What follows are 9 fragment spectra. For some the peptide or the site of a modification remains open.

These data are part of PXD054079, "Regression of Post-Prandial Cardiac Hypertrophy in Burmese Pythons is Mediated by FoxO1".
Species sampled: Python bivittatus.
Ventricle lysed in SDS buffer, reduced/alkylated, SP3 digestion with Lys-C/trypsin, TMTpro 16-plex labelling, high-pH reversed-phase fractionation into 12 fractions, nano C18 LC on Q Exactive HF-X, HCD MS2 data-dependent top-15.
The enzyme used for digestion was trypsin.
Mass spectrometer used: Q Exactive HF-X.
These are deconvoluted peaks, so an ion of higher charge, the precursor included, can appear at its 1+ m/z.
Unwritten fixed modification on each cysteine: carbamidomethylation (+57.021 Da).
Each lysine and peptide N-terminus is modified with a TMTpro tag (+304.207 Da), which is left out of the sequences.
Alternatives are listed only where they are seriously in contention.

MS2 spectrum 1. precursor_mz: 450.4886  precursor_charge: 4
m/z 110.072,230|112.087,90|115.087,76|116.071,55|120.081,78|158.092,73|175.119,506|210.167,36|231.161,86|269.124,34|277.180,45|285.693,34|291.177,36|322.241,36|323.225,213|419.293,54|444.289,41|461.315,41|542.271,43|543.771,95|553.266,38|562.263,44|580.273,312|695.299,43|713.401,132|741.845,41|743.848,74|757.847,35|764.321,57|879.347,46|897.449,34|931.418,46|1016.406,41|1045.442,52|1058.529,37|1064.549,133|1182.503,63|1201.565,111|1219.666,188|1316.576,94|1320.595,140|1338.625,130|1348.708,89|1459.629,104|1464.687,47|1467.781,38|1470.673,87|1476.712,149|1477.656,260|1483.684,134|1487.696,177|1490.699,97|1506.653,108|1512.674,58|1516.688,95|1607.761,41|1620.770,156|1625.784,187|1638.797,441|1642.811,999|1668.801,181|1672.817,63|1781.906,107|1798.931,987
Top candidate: unidentified

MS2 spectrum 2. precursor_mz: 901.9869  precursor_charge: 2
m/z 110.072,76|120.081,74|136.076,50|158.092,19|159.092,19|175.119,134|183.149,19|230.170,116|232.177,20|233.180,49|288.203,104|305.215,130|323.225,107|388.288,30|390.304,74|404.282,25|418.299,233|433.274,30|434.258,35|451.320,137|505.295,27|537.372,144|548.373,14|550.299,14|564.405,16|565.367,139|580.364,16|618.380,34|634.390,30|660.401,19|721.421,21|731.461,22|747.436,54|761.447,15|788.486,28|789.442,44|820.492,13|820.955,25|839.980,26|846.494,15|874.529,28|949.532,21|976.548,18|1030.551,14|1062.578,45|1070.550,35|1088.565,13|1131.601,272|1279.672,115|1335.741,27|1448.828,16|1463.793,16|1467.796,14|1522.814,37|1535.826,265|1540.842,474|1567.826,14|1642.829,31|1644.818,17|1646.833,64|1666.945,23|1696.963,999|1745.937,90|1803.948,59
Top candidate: unidentified

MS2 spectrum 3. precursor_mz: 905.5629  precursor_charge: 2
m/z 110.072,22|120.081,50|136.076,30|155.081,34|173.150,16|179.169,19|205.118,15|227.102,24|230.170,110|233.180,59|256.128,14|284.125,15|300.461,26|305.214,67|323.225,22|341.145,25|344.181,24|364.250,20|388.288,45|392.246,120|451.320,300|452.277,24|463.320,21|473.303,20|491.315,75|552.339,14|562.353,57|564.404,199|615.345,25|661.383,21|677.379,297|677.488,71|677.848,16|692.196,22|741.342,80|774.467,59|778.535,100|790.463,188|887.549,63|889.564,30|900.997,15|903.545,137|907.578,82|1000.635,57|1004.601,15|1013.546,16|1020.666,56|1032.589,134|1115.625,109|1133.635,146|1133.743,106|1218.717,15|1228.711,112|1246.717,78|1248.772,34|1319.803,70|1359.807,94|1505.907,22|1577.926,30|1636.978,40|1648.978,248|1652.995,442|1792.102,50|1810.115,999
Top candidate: IMQRAQTLLK
Certainty: 75%
Lower-ranked matches: another sequence or form (prob. 25%)
Ion assignments:
m/z 110.072,22 (?)|120.081,50 (?)|136.076,30 (?)|155.081,34 (?)|173.150,16 (?)|179.169,19 (?)|205.118,15 (?)|227.102,24 (?)|230.170,110 (?)|233.180,59 (?)|256.128,14 (?)|284.125,15 (?)|300.461,26 (?)|305.214,67 (cleaved tag)|323.225,22 (?)|341.145,25 (?)|344.181,24 (?)|364.250,20 (?)|388.288,45 (?)|392.246,120 (?)|451.320,300 (y1)|452.277,24 (?)|463.320,21 (?)|473.303,20 (?)|491.315,75 (?)|552.339,14 (?)|562.353,57 (?)|564.404,199 (y2)|615.345,25 (?)|661.383,21 (?)|677.379,297 (?)|677.488,71 (y3)|677.848,16 (?)|692.196,22 (?)|741.342,80 (?)|774.467,59 (?)|778.535,100 (y4)|790.463,188 (?)|887.549,63 (?)|889.564,30 (y5-NH3)|900.997,15 (?)|903.545,137 (?)|907.578,82 (?)|1000.635,57 (?)|1004.601,15 (a6)|1013.546,16 (?)|1020.666,56 (?)|1032.589,134 (b6)|1115.625,109 (b7-H2O)|1133.635,146 (b7)|1133.743,106 (?)|1218.717,15 (?)|1228.711,112 (b8-H2O)|1246.717,78 (b8)|1248.772,34 (?)|1319.803,70 (?)|1359.807,94 (b9)|1505.907,22 (?)|1577.926,30 (?)|1636.978,40 (?)|1648.978,248 (?)|1652.995,442 (?)|1792.102,50 (?)|1810.115,999 (precursor)

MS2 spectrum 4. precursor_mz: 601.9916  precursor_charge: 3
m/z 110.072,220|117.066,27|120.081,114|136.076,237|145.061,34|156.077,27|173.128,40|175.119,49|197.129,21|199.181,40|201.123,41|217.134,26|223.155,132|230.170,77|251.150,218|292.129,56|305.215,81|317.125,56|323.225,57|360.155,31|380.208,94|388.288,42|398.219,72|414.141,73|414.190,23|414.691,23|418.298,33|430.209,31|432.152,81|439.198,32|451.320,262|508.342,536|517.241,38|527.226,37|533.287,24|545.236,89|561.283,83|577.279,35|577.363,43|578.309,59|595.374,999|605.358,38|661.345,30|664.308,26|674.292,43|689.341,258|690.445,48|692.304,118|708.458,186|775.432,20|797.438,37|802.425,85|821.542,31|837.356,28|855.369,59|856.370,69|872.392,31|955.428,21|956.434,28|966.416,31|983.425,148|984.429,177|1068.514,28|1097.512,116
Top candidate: LACM(+15.99)AETAQGK
Certainty: 45%
Lower-ranked matches: another sequence or form (prob. 55%)
Ion assignments:
m/z 110.072,220 (?)|117.066,27 (?)|120.081,114 (?)|136.076,237 (?)|145.061,34 (?)|156.077,27 (?)|173.128,40 (?)|175.119,49 (?)|197.129,21 (?)|199.181,40 (?)|201.123,41 (?)|217.134,26 (?)|223.155,132 (?)|230.170,77 (?)|251.150,218 (?)|292.129,56 (?)|305.215,81 (cleaved tag)|317.125,56 (?)|323.225,57 (?)|360.155,31 (?)|380.208,94 (?)|388.288,42 (?)|398.219,72 (?)|414.141,73 (?)|414.190,23 (?)|414.691,23 (?)|418.298,33 (b1)|430.209,31 (?)|432.152,81 (?)|439.198,32 (?)|451.320,262 (y1)|508.342,536 (y2)|517.241,38 (?)|527.226,37 (?)|533.287,24 (?)|545.236,89 (?)|561.283,83 (?)|577.279,35 (?)|577.363,43 (?)|578.309,59 (y8²⁺)|595.374,999 (?)|605.358,38 (?)|661.345,30 (?)|664.308,26 (?)|674.292,43 (?)|689.341,258 (?)|690.445,48 (?)|692.304,118 (?)|708.458,186 (?)|775.432,20 (?)|797.438,37 (?)|802.425,85 (?)|821.542,31 (?)|837.356,28 (?)|855.369,59 (?)|856.370,69 (?)|872.392,31 (?)|955.428,21 (?)|956.434,28 (?)|966.416,31 (?)|983.425,148 (?)|984.429,177 (?)|1068.514,28 (?)|1097.512,116 (?)

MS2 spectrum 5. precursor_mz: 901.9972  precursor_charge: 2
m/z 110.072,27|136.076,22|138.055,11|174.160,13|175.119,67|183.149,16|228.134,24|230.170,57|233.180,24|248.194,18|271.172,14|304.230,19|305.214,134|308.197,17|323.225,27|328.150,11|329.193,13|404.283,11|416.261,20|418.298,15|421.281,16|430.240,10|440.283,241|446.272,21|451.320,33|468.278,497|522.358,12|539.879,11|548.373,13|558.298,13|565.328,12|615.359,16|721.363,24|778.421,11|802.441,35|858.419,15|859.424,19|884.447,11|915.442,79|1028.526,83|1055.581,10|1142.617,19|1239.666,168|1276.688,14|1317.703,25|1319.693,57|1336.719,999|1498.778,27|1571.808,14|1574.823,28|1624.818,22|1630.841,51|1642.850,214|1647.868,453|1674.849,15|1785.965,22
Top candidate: no peptide assigned

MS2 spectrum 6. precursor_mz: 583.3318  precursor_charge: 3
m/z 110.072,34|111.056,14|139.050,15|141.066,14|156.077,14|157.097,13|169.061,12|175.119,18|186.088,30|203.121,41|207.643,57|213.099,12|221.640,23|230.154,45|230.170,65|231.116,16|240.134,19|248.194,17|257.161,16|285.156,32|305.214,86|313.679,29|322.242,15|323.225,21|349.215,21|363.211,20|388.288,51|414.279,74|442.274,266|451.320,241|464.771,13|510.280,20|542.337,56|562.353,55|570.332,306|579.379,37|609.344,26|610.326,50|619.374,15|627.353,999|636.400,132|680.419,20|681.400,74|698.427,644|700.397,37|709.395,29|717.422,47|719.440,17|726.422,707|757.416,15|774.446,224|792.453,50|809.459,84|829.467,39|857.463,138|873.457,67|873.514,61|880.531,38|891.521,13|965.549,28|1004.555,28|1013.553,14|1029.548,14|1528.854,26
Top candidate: no peptide assigned

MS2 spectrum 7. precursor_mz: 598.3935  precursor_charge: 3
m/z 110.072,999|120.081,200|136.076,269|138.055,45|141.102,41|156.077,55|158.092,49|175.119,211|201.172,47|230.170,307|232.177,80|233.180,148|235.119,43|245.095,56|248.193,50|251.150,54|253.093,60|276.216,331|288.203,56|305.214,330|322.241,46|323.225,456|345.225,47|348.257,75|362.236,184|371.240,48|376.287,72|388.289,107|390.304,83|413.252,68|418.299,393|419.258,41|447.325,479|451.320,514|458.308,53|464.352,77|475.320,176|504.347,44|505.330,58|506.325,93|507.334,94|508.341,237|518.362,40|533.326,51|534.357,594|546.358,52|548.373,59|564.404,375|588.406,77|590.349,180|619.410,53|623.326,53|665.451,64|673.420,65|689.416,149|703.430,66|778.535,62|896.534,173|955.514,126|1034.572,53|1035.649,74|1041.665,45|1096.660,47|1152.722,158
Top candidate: unknown

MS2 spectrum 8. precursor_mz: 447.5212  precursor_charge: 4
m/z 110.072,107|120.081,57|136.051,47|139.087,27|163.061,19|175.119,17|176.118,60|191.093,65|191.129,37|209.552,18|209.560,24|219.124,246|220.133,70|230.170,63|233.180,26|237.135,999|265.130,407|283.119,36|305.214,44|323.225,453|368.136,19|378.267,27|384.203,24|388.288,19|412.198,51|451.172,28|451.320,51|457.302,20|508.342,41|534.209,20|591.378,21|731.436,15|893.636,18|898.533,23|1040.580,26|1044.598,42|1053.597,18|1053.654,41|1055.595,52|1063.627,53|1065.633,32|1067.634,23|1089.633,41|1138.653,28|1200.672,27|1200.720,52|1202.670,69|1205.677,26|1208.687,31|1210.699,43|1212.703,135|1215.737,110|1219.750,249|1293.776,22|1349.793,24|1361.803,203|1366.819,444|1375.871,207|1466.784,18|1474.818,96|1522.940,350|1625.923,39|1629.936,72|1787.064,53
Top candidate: none found

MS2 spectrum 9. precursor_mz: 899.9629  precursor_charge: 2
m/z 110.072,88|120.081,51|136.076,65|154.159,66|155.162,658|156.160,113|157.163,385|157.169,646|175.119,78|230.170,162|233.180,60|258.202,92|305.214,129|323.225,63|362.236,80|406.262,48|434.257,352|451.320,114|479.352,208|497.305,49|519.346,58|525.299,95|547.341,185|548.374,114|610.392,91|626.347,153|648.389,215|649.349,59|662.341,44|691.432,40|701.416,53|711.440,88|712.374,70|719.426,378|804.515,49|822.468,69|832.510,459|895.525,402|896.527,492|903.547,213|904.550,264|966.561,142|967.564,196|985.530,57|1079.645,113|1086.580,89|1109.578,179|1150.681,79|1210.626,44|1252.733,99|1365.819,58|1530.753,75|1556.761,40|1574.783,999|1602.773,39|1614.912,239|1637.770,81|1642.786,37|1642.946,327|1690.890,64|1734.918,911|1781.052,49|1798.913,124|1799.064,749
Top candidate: GYTPVYTPFFM(+15.99)R
Certainty: 75%
Lower-ranked matches: another sequence or form (prob. 25%)
Ion assignments:
m/z 110.072,88 (?)|120.081,51 (imm. F)|136.076,65 (imm. Y)|154.159,66 (?)|155.162,658 (?)|156.160,113 (?)|157.163,385 (?)|157.169,646 (?)|175.119,78 (y1)|230.170,162 (?)|233.180,60 (?)|258.202,92 (?)|305.214,129 (cleaved tag)|323.225,63 (?)|362.236,80 (b1)|406.262,48 (?)|434.257,352 (?)|451.320,114 (?)|479.352,208 (?)|497.305,49 (a2)|519.346,58 (?)|525.299,95 (b2)|547.341,185 (?)|548.374,114 (?)|610.392,91 (?)|626.347,153 (b3)|648.389,215 (?)|649.349,59 (y5-CH4SO)|662.341,44 (?)|691.432,40 (?)|701.416,53 (?)|711.440,88 (?)|712.374,70 (?)|719.426,378 (?)|804.515,49 (?)|822.468,69 (b5)|832.510,459 (?)|895.525,402 (?)|896.527,492 (?)|903.547,213 (?)|904.550,264 (?)|966.561,142 (?)|967.564,196 (?)|985.530,57 (b6)|1079.645,113 (?)|1086.580,89 (b7)|1109.578,179 (y9-CH4SO)|1150.681,79 (?)|1210.626,44 (y10-CH4SO)|1252.733,99 (?)|1365.819,58 (?)|1530.753,75 (?)|1556.761,40 (?)|1574.783,999 (?)|1602.773,39 (?)|1614.912,239 (?)|1637.770,81 (?)|1642.786,37 (?)|1642.946,327 (?)|1690.890,64 (?)|1734.918,911 (?)|1781.052,49 (?)|1798.913,124 (precursor)|1799.064,749 (?)